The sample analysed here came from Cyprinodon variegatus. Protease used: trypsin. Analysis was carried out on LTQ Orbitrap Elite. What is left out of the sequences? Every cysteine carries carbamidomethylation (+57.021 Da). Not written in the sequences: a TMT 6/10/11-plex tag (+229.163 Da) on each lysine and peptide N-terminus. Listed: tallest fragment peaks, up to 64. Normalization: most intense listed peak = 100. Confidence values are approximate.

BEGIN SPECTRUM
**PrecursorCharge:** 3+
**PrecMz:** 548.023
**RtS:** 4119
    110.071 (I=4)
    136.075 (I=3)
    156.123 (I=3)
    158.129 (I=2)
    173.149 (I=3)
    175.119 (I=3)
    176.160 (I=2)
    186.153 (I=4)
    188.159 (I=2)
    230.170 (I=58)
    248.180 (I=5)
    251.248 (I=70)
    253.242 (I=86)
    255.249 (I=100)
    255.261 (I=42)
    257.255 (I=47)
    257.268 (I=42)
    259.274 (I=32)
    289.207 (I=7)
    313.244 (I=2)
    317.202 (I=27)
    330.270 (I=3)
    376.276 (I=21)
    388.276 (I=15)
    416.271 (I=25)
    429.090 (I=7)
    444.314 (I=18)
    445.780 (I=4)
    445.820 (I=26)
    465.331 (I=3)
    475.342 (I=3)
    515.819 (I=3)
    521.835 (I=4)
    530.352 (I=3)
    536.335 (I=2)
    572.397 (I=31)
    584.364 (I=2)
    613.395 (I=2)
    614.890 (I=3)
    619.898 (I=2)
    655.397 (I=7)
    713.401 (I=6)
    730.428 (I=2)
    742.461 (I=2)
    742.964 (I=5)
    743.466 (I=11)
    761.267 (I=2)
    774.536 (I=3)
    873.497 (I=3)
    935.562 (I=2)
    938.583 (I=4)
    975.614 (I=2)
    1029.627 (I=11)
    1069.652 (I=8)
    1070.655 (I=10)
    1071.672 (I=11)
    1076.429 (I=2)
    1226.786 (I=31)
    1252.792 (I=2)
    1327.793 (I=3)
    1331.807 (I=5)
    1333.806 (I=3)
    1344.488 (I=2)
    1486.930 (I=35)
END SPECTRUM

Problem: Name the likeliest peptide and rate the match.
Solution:
* SVPAEKPVK (near certain)

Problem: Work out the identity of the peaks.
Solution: 230.170 [cleaved tag] | 289.207 [a1] | 317.202 [b1] | 376.276 [y1] | 388.276 [a2] | 416.271 [b2] | 465.331 [y4^2+] | 475.342 [y2] | 572.397 [y3] | 584.364 [b4] | 655.397 [int. PAEK] | 713.401 [b5] | 1070.655 [b6] | 1226.786 [y7]

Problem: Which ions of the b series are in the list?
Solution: b1, b2, b4, b5 and b6.

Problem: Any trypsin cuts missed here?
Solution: No site was missed.

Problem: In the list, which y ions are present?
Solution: y1, y2, y3, y4 and y7.